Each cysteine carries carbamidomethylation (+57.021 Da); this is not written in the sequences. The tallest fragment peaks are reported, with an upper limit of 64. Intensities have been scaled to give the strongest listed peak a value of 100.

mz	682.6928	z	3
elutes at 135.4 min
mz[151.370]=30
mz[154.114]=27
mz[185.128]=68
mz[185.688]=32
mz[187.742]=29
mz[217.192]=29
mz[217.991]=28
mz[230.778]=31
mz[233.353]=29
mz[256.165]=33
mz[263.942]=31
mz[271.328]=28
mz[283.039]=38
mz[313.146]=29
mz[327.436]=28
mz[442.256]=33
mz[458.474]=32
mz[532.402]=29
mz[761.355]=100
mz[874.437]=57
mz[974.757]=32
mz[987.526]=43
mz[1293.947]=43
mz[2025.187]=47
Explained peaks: b2 at 185.128 | b3 at 256.165 | y7 at 761.355 | y8 at 874.437 | y9 at 987.526
Sequences that fit:
* IAALQSFAEQLIGADHYAK | probable, 90%
Modifications: none; Precursor mass error: -0.8 ppm; Bond coverage: 5 of 18; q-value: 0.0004; Protein: Spectrin alpha chain, non-erythrocytic 1 (SPTAN1, A0A671Y1K4); Position in protein: 1526-1544; Species: Sparus aurata; Order not shown by the fragments: I1-A2, L4-Q10, G13-K19

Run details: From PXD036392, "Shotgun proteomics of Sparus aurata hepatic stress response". The origin of the sample is Sparus aurata. Protease: trypsin. MS instrument: Q Exactive.